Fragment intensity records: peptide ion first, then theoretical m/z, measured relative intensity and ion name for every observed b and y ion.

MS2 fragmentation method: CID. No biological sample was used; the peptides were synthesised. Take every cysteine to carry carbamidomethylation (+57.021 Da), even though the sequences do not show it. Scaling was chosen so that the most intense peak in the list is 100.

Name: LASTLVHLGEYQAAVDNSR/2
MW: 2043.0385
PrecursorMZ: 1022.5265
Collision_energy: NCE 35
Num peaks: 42
373.208 1 b4
376.194 15 y3
446.766 1 b9^2+
486.292 3 b5
491.221 9 y4
511.287 1 b10^2+
512.246 1 y9^2+
576.768 1 y10^2+
585.361 3 b6
590.289 6 y5
592.819 1 b11^2+
605.278 1 y11^2+
656.848 1 b12^2+
661.326 10 y6
692.367 1 b13^2+
722.420 23 b7
727.886 1 b14^2+
732.363 17 y7
777.420 1 b15^2+
779.884 5 y14^2+
835.504 41 b8
836.426 17 y15^2+
860.422 10 y8
891.955 1 b17^2+
892.525 9 b9
935.471 1 b18^2+
1021.568 1 b10
1152.528 12 y10
1184.631 9 b11
1209.549 100 y11
1312.690 9 b12
1322.634 46 y12
1383.727 7 b13
1454.764 8 b14
1459.692 61 y13
1553.832 11 b15
1558.761 13 y14
1668.859 17 b16
1671.845 1 y15
1772.893 1 y16
1782.902 1 b17
1859.925 1 y17

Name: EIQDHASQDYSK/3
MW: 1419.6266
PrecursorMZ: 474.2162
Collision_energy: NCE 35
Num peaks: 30
147.113 1 y1
199.108 1 y3^2+
234.145 2 y2
243.134 1 b2
256.621 1 y4^2+
312.143 1 b5^2+
320.650 7 y5^2+
347.661 1 b6^2+
364.167 6 y6^2+
371.193 1 b3
391.177 1 b7^2+
397.208 7 y3
399.685 2 y7^2+
455.207 1 b8^2+
468.215 8 y8^2+
486.219 1 b4
512.235 25 y4
525.728 100 y9^2+
589.757 52 y10^2+
623.278 1 b5
637.768 1 b11^2+
640.294 22 y5
646.299 1 y11^2+
694.315 1 b6
727.326 3 y6
781.348 1 b7
798.363 1 y7
909.406 1 b8
935.422 1 y8
1024.433 1 b9

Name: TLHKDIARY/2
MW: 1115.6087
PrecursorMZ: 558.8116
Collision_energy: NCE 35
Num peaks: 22
182.081 4 y1
215.139 1 b2
298.164 1 b5^2+
319.169 1 y5^2+
338.182 2 y2
352.198 14 b3
354.706 1 b6^2+
383.216 3 y6^2+
390.224 1 b7^2+
409.219 3 y3
451.746 100 y7^2+
468.275 22 b8^2+
480.293 6 b4
508.288 4 y8^2+
522.303 14 y4
595.320 6 b5
637.330 27 y5
708.404 1 b6
765.425 26 y6
779.441 1 b7
902.484 7 y7
935.542 4 b8

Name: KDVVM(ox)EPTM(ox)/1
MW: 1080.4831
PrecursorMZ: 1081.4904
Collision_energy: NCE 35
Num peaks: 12
343.198 1 b3
364.154 17 y3
442.266 4 b4
493.196 4 y4
589.301 10 b5
640.232 16 y5
718.344 100 b6
739.300 6 y6
815.397 5 b7
838.369 5 y7
916.444 34 b8
953.395 94 y8

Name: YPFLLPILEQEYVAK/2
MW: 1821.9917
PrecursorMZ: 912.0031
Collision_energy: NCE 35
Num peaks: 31
261.123 1 b2
317.218 1 y3
408.192 5 b3
480.282 2 y4
490.258 1 y8^2+
521.276 9 b4
595.327 3 y10^2+
609.324 2 y5
634.360 23 b5
651.869 4 y11^2+
708.411 2 y12^2+
731.413 3 b6
737.383 4 y6
781.945 3 y13^2+
830.471 6 y14^2+
844.497 13 b7
866.425 16 y7
957.581 4 b8
979.509 6 y8
1086.623 3 b9
1092.594 3 y9
1189.646 100 y10
1214.682 2 b10
1302.730 26 y11
1343.725 3 b11
1415.814 7 y12
1506.788 1 b12
1562.883 5 y13
1605.856 1 b13
1659.936 1 y14
1676.893 2 b14

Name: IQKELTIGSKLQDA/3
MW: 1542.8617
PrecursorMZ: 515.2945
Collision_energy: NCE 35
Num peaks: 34
205.082 9 y2
242.150 9 b2
306.689 1 b5^2+
331.179 1 y6^2+
333.140 1 y3
357.213 10 b6^2+
359.690 6 y7^2+
370.245 3 b3
413.755 22 b7^2+
416.232 22 y8^2+
442.266 6 b8^2+
446.225 2 y4
466.756 6 y9^2+
485.782 37 b9^2+
499.287 3 b4
523.298 1 y10^2+
549.830 4 b10^2+
574.320 7 y5
606.372 6 b11^2+
612.372 8 b5
651.867 27 y12^2+
661.352 27 y6
670.401 49 b12^2+
713.419 27 b6
715.896 9 y13^2+
718.373 100 y7
727.914 35 b13^2+
826.503 7 b7
831.457 9 y8
883.525 1 b8
932.505 1 y9
970.557 1 b9
1098.652 1 b10
1174.631 1 y11

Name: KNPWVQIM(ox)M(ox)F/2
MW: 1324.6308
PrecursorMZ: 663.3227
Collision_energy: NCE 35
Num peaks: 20
243.145 7 b2
313.122 15 y2
313.176 15 b5^2+
340.198 1 b3
377.206 1 b6^2+
460.157 37 y3
507.266 4 b8^2+
526.277 24 b4
573.241 30 y4
580.783 100 b9^2+
625.346 78 b5
701.300 67 y5
753.404 23 b6
800.368 24 y6
866.488 45 b7
986.447 3 y7
1013.524 25 b8
1083.500 42 y8
1160.559 4 b9
1197.543 14 y9

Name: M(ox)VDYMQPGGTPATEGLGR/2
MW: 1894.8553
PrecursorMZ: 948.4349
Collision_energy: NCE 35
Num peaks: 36
345.224 1 y3
362.138 4 b3
402.246 4 y4
451.241 1 y9^2+
508.262 1 y11^2+
525.201 5 b4
531.289 3 y5
620.818 1 y13^2+
632.336 3 y6
656.242 14 b5
686.338 1 y14^2+
703.373 3 y7
767.870 3 y15^2+
784.300 38 b6
800.426 28 y8
825.383 2 y16^2+
874.917 1 y17^2+
881.353 2 b7
901.474 5 y9
958.495 3 y10
995.396 2 b9
1015.517 4 y11
1096.444 14 b10
1112.569 100 y12
1193.497 1 b11
1240.628 14 y13
1264.534 2 b12
1365.581 1 b13
1371.669 6 y14
1494.624 2 b14
1534.732 1 y15
1551.645 1 b15
1649.759 1 y16
1664.729 3 b16
1721.751 1 b17
1748.827 1 y17

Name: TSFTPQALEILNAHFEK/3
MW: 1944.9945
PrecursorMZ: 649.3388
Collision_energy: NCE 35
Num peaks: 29
189.087 1 b2
276.155 1 y2
336.155 1 b3
373.185 1 y6^2+
423.224 1 y3
437.203 4 b4
486.269 1 y8^2+
550.790 1 y9^2+
560.283 1 y4
607.332 1 y10^2+
631.320 2 y5
642.851 1 y11^2+
662.314 1 b6
706.880 1 y12^2+
733.352 1 b7
745.363 1 y6
755.407 45 y13^2+
762.396 1 b14^2+
805.930 31 y14^2+
858.447 1 y7
879.465 100 y15^2+
900.452 1 b16^2+
971.531 1 y8
975.478 1 b9
1088.562 1 b10
1100.573 1 y9
1201.646 1 b11
1213.658 1 y10
1284.695 1 y11

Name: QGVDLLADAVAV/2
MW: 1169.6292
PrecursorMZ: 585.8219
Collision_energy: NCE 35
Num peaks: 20
186.087 1 b2
189.123 31 y2
285.156 1 b3
288.192 5 y3
359.229 10 y4
400.183 3 b4
474.256 11 y5
513.267 18 b5
545.293 16 y6
626.351 14 b6
658.377 5 y7
697.388 15 b7
771.461 1 y8
812.415 18 b8
883.452 12 b9
886.488 2 y9
982.520 100 b10
985.556 3 y10
1042.578 1 y11
1053.557 22 b11